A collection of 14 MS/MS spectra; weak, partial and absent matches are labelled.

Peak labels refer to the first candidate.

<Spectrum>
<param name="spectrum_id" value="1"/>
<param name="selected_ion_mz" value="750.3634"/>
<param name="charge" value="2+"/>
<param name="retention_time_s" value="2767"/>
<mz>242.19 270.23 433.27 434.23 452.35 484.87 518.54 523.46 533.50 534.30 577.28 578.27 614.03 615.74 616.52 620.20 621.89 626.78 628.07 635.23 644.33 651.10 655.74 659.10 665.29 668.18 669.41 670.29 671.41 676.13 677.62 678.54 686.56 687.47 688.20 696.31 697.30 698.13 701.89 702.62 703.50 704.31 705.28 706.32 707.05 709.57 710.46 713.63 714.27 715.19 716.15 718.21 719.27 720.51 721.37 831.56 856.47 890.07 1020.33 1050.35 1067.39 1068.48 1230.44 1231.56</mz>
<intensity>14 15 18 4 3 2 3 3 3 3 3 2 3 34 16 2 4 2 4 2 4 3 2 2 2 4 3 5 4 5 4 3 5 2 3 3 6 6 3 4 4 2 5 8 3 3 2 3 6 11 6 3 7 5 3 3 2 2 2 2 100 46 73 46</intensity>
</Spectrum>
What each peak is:
- 242.19: a2+
- 270.23: b2+
- 433.27: b3+
- 434.23: b3+ iso1
- 615.74: y10++
- 644.33: b5+
- 1020.33: b8+
- 1050.35: y9-NH3+
- 1067.39: y9+
- 1068.48: y9+ iso1
- 1230.44: y10+
- 1231.56: y10+ iso1
Call: (+57.02)-VLYPNDNFFEGK
Match confidence: 0.35
Could also be: something unlisted, 0.65

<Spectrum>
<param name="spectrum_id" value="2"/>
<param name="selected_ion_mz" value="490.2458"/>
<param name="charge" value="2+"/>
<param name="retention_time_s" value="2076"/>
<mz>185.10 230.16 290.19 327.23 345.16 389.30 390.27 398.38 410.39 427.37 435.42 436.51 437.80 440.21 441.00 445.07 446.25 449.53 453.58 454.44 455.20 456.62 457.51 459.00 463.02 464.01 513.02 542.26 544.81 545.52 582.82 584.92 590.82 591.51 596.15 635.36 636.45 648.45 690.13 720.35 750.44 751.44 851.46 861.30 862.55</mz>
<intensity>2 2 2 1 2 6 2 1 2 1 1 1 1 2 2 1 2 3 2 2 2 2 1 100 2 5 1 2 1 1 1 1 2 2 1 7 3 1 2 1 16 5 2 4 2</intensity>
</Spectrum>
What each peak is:
- 230.16: b2+
- 345.16: b3+
- 389.30: y3+
- 390.27: y3+ iso1
- 635.36: y5+
- 636.45: y5+ iso1
- 750.44: y6+
- 751.44: y6+ iso1
Call: (+57.02)-ATDFVVDR
Match confidence: 0.70
Could also be: something unlisted, 0.30

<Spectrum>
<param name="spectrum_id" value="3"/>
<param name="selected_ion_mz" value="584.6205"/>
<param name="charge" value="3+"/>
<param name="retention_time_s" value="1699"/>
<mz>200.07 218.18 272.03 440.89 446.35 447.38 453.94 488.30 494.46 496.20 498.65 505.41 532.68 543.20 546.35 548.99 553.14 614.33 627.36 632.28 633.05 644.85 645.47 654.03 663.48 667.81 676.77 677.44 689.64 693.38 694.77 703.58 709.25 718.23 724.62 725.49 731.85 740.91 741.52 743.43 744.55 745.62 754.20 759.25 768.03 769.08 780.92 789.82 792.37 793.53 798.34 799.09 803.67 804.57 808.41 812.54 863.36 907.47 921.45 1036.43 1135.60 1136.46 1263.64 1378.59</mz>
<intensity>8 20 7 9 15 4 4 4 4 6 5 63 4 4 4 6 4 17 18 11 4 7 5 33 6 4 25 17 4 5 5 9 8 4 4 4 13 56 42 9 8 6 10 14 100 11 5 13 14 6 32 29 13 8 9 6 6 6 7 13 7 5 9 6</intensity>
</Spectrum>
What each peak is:
- 200.07: y2-H2O+
- 218.18: y2+
- 272.03: b2+
- 440.89: y7++
- 446.35: y4+
- 447.38: y4+ iso1
- 494.46: y12+++
- 505.41: y8++
- 614.33: b5+
- 627.36: y10++
- 644.85: b10-H2O++
- 654.03: b10++
- 676.77: y11++
- 703.58: b11++
- 725.49: b6-H2O+
- 731.85: y12-H2O++
- 740.91: y12++
- 743.43: b6+
- 759.25: b12-H2O++ or b12-NH3++
- 768.03: b12++
- 789.82: y13-H2O++ or y13-NH3++
- 798.34: y13++
- 803.67: b13++
Call: (+57.02)-VDKVDEERYDVEAK
Match confidence: 0.90

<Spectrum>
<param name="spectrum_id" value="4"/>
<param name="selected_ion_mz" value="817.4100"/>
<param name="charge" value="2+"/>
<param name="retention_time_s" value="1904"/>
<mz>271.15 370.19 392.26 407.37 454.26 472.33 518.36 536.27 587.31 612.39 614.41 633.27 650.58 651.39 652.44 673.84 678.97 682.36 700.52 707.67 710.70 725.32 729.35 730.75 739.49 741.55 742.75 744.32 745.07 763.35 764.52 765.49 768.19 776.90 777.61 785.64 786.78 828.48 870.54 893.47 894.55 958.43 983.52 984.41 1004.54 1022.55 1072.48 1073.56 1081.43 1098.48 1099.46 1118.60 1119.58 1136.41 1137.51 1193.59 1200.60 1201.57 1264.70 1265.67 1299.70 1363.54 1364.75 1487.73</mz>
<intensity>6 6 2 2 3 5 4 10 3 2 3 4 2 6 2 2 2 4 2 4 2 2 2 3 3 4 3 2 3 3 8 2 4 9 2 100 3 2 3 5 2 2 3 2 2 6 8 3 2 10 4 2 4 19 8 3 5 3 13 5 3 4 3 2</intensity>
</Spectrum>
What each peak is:
- 271.15: b2+
- 370.19: b3+
- 407.37: y3+
- 518.36: y4-H2O+
- 536.27: y4+
- 612.39: b5+
- 651.39: y5+
- 652.44: y5+ iso1
- 682.36: y11++
- 739.49: y12++
- 741.55: b6+
- 764.52: y6+
- 765.49: y6+ iso1
- 870.54: b7+
- 893.47: y7+
- 894.55: y7+ iso1
- 983.52: b8+
- 984.41: b8+ iso1
- 1004.54: y8-H2O+
- 1022.55: y8+
- 1081.43: b9-NH3+
- 1098.48: b9+
- 1099.46: b9+ iso1
- 1118.60: y9-H2O+
- 1119.58: y9-NH3+
- 1136.41: y9+
- 1137.51: y9+ iso1
- 1264.70: y10+
- 1265.67: y10+ iso1
- 1487.73: b12+
Call: (+57.02)-VNVKNEEIDEM(+15.99)IK
Match confidence: 0.70
Could also be: something unlisted, 0.30

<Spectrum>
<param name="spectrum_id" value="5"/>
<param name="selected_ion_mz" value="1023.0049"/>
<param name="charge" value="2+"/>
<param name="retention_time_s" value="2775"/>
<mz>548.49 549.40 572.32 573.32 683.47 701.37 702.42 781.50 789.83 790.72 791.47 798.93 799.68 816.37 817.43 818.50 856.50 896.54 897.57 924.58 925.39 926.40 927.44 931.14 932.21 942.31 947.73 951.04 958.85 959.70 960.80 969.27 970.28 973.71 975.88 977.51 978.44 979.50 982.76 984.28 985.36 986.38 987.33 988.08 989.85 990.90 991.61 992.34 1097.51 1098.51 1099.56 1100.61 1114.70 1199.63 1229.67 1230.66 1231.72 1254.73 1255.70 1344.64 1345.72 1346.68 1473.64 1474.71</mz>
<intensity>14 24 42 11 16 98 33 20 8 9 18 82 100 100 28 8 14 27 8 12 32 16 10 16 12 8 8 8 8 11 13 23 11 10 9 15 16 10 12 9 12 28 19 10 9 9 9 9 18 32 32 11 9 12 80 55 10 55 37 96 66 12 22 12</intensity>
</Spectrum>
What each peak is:
- 572.32: y4+
- 573.32: y4+ iso1
- 701.37: y5+
- 702.42: y5+ iso1
- 791.47: b6+
- 798.93: y13++
- 816.37: y6+
- 817.43: y6+ iso1
- 856.50: y14++
- 1114.70: b9+
- 1229.67: b10+
- 1230.66: b10+ iso1
- 1254.73: y10+
- 1255.70: y10+ iso1
- 1344.64: b11+
- 1345.72: b11+ iso1
- 1473.64: b12+
- 1474.71: b12+ iso1
Call: (+57.02)-YLDSVRPLLDDEAYYR
Match confidence: 0.35
Could also be: something unlisted, 0.65

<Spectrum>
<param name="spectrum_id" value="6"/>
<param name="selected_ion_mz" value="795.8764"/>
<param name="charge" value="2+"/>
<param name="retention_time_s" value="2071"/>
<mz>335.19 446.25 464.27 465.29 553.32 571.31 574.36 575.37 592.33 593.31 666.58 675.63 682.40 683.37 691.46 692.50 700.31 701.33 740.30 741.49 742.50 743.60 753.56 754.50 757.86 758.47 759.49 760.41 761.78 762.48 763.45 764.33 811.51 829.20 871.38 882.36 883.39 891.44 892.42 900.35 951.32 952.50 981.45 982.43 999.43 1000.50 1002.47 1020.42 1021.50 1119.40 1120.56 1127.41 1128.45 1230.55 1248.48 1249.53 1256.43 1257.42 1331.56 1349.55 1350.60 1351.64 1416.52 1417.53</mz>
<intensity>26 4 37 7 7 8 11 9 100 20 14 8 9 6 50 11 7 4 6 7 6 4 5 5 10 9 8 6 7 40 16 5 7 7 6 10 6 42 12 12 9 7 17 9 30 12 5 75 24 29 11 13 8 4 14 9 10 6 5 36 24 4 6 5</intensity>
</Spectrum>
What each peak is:
- 335.19: y2+
- 464.27: y3+
- 465.29: y3+ iso1
- 553.32: b5-H2O+
- 571.31: b5+
- 592.33: y4+
- 593.31: y4+ iso1
- 682.40: b6-H2O+
- 691.46: y5+
- 692.50: y5+ iso1
- 700.31: b6+
- 762.48: y6+
- 763.45: y6+ iso1
- 811.51: b7-H2O+
- 829.20: b7+
- 882.36: b8-H2O+
- 891.44: y7+
- 892.42: y7+ iso1
- 900.35: b8+
- 981.45: b9-H2O+
- 999.43: b9+
- 1000.50: b9+ iso1
- 1002.47: y8-H2O+
- 1020.42: y8+
- 1021.50: y8+ iso1
- 1119.40: y9+
- 1120.56: y9+ iso1
- 1127.41: b10+
- 1128.45: b10+ iso1
- 1230.55: y10-H2O+
- 1248.48: y10+
- 1249.53: y10+ iso1
- 1256.43: b11+
- 1257.42: b11+ iso1
- 1331.56: y11-H2O+
- 1349.55: y11+
- 1350.60: y11+ iso1
- 1416.52: b12+
- 1417.53: b12+ iso1
Call: LQTEVEEAVQEC(+57.02)R
Match confidence: 0.99

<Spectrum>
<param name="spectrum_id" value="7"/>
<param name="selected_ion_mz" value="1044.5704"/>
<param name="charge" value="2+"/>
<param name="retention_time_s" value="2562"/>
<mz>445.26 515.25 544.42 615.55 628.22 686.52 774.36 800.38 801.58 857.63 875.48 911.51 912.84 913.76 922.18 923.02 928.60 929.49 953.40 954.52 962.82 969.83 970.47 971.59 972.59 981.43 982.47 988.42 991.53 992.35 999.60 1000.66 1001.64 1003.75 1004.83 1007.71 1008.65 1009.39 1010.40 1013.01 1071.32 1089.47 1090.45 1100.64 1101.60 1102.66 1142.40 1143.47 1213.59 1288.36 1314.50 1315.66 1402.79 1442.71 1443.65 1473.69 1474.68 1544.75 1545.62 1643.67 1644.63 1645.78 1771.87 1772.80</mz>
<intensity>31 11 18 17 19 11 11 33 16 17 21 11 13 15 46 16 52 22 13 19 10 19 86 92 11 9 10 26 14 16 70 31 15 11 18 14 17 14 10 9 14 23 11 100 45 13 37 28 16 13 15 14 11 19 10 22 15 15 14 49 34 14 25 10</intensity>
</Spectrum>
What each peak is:
- 445.26: y4+
- 515.25: b5-H2O+
- 544.42: y5+
- 615.55: y6+
- 628.22: b6-H2O+
- 686.52: y7+
- 774.36: b7+
- 800.38: y8+
- 875.48: b8+
- 911.51: y9-NH3+
- 922.18: y18++
- 928.60: y9+
- 929.49: y9+ iso1
- 970.47: b9-H2O+
- 971.59: b9-NH3+
- 972.59: b9-NH3+ iso1
- 982.47: y10-NH3+
- 988.42: b9+
- 999.60: y10+
- 1000.66: y10+ iso1
- 1089.47: b10+
- 1090.45: b10+ iso1
- 1100.64: y11+
- 1101.60: y11+ iso1
- 1213.59: y12+
- 1314.50: y13+
- 1315.66: y13+ iso1
- 1402.79: b13+
- 1442.71: y14+
- 1443.65: y14+ iso1
- 1473.69: b14+
- 1474.68: b14+ iso1
- 1544.75: b15+
- 1545.62: b15+ iso1
- 1643.67: b16+
- 1644.63: b16+ iso1
- 1771.87: b17+
- 1772.80: b17+ iso1
Call: (+57.02)-TSSVTLQTITAQNAAVQAVK
Match confidence: 0.70
Could also be: something unlisted, 0.30

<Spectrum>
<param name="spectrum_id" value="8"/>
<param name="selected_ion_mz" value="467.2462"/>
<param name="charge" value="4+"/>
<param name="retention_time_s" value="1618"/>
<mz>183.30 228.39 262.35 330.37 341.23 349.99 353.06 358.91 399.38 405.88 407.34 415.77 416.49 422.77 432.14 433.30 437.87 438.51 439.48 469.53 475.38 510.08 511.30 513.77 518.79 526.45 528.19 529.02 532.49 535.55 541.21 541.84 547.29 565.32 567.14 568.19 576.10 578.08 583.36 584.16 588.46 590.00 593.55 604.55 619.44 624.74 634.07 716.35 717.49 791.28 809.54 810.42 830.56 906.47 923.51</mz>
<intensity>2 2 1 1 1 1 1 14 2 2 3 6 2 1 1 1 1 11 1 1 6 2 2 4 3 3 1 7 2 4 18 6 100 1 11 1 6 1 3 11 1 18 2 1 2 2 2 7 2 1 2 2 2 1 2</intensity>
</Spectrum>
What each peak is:
- 228.39: b2+
- 358.91: y5++
- 415.77: y6++
- 438.51: y3-H2O+
- 439.48: y3-H2O+ iso1
- 518.79: b9++
- 529.02: y8++
- 541.21: y13-H2O+++
- 547.29: y13+++
- 567.14: b10-H2O++
- 576.10: b10++
- 583.36: b5-NH3+
- 590.00: y14+++
- 619.44: y4+
- 634.07: y10++
- 716.35: y5+
- 717.49: y5+ iso1
- 810.42: b7+
Call: VKTDRPLPENPYH(+57.02)SR
Match confidence: 0.70
Could also be: something unlisted, 0.30

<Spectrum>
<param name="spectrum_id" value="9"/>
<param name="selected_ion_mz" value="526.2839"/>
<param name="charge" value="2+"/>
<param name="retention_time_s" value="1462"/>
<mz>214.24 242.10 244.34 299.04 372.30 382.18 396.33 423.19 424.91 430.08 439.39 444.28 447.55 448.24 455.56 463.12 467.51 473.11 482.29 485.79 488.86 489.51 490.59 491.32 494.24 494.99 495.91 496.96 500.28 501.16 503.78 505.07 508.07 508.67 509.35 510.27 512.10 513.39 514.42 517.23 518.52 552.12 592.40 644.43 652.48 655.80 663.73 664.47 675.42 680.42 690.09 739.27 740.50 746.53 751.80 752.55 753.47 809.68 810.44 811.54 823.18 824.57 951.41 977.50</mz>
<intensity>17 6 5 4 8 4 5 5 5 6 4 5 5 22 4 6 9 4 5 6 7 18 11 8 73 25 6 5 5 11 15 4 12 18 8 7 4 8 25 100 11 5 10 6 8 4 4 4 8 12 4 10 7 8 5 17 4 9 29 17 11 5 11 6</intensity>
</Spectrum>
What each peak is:
- 214.24: a2+
- 242.10: b2+
- 244.34: y2+
- 372.30: y3+
- 592.40: y5+
- 680.42: b6+
- 739.27: y6+
- 810.44: y7+
- 811.54: y7+ iso1
Call: (+57.02)-ALAM(+15.99)GYKPK
Match confidence: 0.45
Could also be: something unlisted, 0.55

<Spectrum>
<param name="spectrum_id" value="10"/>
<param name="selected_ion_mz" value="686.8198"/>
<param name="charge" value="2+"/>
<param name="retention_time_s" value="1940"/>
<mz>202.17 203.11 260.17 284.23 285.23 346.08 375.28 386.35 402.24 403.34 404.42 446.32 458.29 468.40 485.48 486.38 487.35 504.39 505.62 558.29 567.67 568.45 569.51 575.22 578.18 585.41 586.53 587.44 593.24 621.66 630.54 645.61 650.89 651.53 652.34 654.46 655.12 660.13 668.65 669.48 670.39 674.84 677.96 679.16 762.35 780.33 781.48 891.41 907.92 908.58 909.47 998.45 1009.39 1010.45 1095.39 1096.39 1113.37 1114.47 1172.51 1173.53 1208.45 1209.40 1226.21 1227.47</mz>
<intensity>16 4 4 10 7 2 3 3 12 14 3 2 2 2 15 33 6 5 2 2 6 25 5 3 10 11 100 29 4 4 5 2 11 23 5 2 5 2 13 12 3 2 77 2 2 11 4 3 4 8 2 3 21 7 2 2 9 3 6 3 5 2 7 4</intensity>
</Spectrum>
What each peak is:
- 260.17: y2+
- 346.08: b3-H2O+
- 375.28: y3+
- 504.39: y4+
- 575.22: b5-H2O+
- 586.53: y9++
- 593.24: b5+
- 651.53: y5+
- 652.34: y5+ iso1
- 677.96: prec-H2O++
- 762.35: y6-H2O+
- 780.33: y6+
- 781.48: y6+ iso1
- 891.41: y7-NH3+
- 908.58: y7+
- 909.47: y7+ iso1
- 998.45: b8+
- 1009.39: y8+
- 1010.45: y8+ iso1
- 1095.39: b9-H2O+
- 1113.37: b9+
- 1114.47: b9+ iso1
- 1172.51: y9+
- 1173.53: y9+ iso1
- 1208.45: b10-H2O+
Call: LSYTQQ(+0.98)M(+15.99)EDLK
Match confidence: 0.98

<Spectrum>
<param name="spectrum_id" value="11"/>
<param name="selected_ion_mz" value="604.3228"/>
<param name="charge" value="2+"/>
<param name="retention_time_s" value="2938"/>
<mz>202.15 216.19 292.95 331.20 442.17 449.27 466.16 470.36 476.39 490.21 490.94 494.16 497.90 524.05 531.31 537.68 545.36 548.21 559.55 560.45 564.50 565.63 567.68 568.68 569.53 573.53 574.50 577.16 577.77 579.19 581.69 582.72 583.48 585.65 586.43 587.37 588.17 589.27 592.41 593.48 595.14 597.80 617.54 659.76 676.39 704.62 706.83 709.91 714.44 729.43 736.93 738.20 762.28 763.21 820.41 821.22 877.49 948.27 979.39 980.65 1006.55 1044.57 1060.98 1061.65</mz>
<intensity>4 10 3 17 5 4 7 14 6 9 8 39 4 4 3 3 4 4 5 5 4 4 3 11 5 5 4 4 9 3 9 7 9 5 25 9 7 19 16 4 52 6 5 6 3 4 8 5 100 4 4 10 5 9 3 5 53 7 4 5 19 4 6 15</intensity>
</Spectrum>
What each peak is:
- 202.15: b2+
- 331.20: b3+
- 466.16: a4+
- 470.36: y4+
- 494.16: b4+
- 595.14: prec-H2O++
- 714.44: y6+
- 738.20: b6+
- 877.49: y7+
- 1006.55: y8+
- 1061.65: b9+
Call: (+57.02)-SGEYPFPLIK
Match confidence: 0.65
Could also be: something unlisted, 0.35

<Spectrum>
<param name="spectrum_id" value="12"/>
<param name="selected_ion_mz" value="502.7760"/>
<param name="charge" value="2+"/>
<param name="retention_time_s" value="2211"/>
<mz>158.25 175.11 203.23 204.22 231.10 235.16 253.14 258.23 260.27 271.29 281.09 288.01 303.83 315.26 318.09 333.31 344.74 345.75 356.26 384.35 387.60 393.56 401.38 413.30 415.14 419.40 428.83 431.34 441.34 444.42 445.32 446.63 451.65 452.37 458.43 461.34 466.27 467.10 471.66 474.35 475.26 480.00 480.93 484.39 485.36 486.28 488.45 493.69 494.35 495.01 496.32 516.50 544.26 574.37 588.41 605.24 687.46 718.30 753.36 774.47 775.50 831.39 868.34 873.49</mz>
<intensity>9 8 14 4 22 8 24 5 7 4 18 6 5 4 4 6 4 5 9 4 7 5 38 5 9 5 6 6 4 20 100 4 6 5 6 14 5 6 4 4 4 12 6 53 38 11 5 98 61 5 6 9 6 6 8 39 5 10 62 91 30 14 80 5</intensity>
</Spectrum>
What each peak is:
- 203.23: a2+
- 231.10: b2+
- 315.26: y2-H2O+
- 318.09: b3+
- 333.31: y2+
- 413.30: b4-H2O+
- 431.34: b4+
- 461.34: y3+
- 493.69: prec-H2O++
- 544.26: b5+
- 574.37: y4+
- 687.46: y5+
- 774.47: y6+
- 775.50: y6+ iso1
- 873.49: y7+
Call: MVSLLQE(+57.02)K
Match confidence: 0.60
Could also be: MVSLLQEK(+57.02), 0.15; something unlisted, 0.25

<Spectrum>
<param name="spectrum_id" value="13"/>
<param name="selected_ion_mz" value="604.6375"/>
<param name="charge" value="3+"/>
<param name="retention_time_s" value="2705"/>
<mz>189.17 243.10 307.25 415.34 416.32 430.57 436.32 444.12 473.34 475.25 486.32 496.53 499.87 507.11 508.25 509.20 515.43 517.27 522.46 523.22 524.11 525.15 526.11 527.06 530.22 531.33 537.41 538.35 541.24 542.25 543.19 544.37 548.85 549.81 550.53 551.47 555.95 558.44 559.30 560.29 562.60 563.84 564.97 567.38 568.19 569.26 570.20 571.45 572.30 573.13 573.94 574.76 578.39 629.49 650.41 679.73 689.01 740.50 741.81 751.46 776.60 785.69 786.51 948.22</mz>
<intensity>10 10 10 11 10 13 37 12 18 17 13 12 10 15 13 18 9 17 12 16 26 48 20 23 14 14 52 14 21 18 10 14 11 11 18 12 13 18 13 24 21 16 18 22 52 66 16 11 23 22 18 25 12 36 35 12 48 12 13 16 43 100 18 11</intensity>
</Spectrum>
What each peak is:
- 243.10: b2+
- 436.32: y3+
- 531.33: b9++
- 537.41: y4+
- 538.35: y4+ iso1
- 629.49: b11-H2O++
- 650.41: y5+
- 689.01: b12++
- 751.46: y6+
- 785.69: y13++
Call: (+57.02)-NASDM(+15.99)IDKLTLTFNR
Match confidence: 0.55
Could also be: something unlisted, 0.45

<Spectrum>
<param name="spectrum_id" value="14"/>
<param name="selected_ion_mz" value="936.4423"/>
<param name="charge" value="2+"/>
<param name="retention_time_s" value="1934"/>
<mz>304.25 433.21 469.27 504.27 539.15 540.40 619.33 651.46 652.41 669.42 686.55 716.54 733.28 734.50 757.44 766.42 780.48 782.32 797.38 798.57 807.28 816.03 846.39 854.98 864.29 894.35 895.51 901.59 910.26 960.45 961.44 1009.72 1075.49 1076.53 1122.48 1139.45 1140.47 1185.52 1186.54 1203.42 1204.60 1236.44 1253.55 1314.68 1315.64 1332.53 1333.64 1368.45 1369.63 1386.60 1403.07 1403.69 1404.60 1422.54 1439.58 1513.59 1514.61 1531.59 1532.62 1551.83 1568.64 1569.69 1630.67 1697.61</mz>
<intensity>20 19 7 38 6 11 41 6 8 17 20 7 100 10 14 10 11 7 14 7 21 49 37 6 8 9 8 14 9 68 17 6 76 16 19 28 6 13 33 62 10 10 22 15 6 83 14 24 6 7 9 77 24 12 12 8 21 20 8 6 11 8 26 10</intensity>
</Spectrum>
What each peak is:
- 304.25: y2+
- 433.21: y3+
- 469.27: b4+
- 504.27: y4+
- 540.40: b5+
- 619.33: y5+
- 651.46: b6-H2O+
- 652.41: b6-NH3+
- 669.42: b6+
- 733.28: y6+
- 757.44: y13-H2O++
- 766.42: y13++
- 780.48: b7-NH3+
- 797.38: b7+
- 798.57: b7+ iso1
- 816.03: y14++
- 846.39: y7+
- 894.35: b8-H2O+
- 960.45: y8+
- 961.44: y8+ iso1
- 1075.49: y9+
- 1076.53: y9+ iso1
- 1122.48: b10-NH3+
- 1139.45: b10+
- 1140.47: b10+ iso1
- 1185.52: y10-H2O+
- 1203.42: y10+
- 1204.60: y10+ iso1
- 1236.44: b11-NH3+
- 1253.55: b11+
- 1332.53: y11+
- 1333.64: y11+ iso1
- 1368.45: b12+
- 1369.63: b12+ iso1
- 1386.60: y12-NH3+
- 1403.69: y12+
- 1404.60: y12+ iso1
- 1422.54: b13-NH3+
- 1439.58: b13+
- 1513.59: y13-H2O+
- 1514.61: y13-NH3+
- 1531.59: y13+
- 1532.62: y13+ iso1
- 1551.83: b14-NH3+
- 1568.64: b14+
- 1569.69: b14+ iso1
- 1630.67: y14+
- 1697.61: b15+
Call: LQVQAEQDNLNDAEER
Match confidence: 0.99

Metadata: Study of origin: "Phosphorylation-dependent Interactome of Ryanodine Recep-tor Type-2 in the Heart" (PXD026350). The analysed material came from Mus musculus. Experimental condition: material: heart ventricle lysate; treatment: no antibody (beads only). Digestion was done with trypsin. Run on LTQ Orbitrap Discovery, fragmented with CID. MS2 resolution: low (0.5 m/z tolerance).